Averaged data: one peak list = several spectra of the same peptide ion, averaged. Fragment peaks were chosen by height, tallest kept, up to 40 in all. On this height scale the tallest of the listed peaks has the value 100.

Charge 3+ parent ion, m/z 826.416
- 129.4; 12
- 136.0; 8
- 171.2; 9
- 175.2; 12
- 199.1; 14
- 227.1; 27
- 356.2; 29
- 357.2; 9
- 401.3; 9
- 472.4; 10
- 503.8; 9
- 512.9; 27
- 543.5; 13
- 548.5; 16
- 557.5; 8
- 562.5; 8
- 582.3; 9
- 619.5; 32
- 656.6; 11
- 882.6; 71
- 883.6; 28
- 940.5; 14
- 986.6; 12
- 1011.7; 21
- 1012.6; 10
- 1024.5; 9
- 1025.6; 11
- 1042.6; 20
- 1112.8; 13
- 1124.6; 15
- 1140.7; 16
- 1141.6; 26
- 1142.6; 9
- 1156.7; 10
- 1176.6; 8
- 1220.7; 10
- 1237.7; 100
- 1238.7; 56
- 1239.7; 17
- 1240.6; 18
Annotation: y1 at 175.2; y3 at 401.3; y4 at 472.4; y5 at 543.5; y6 at 656.6; y8 at 882.6; y9 at 1011.7; y10 at 1140.7; y11 at 1237.7; y11++ at 619.5; b10 at 1042.6; b11 at 1141.6; b12 at 1240.6; y11-NH3 at 1220.7; b10-H2O at 1024.5; b11-NH3 at 1124.6; b11-H2O++ at 562.5; y19++ or b10-NH3 at 1025.6; y9 isotope at 1012.6; b11 isotope at 1142.6; y11 isotope at 1238.7
Candidate: QVEAHM[Oxidation]DASGVVPEEPELAALLR
Posterior probability: 99%
Modified residues: oxidation on M6
Elemental formula: C106H173N29O37S
Calculated monoisotopic mass: 2476.2268 Da
Backbone bonds with an ion: 11 of 22
Order taken from the database: Q1-G10, P16-E17

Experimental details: The sample comes from Zea mays. Peptides were fragmented with HCD. Fragment m/z values are accurate only to about 0.5.